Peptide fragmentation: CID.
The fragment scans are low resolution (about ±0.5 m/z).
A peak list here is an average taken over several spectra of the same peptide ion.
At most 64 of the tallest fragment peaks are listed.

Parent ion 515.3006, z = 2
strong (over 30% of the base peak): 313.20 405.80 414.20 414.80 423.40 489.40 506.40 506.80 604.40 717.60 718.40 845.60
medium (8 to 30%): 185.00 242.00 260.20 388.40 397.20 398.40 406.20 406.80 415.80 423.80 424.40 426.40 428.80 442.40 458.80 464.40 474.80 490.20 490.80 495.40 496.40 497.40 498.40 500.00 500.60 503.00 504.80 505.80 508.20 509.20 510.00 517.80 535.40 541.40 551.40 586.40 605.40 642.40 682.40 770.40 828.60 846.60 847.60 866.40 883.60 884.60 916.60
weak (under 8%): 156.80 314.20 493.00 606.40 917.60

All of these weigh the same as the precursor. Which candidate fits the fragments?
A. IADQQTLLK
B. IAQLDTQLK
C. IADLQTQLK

Candidate B.

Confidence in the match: secure, 99%
Marked peaks:
260.20  y2
313.20  b3
388.40  y3
398.40  a4
423.40  y7++
426.40  b4
458.80  y8++
489.40  y4
506.40  precursor-H2O++
541.40  b5
586.40  y5-H2O
604.40  y5
605.40  y5 iso1
642.40  b6
717.60  y6
718.40  y6 iso1
770.40  b7
845.60  y7
846.60  y7 iso1
883.60  b8
916.60  y8
917.60  y8 iso1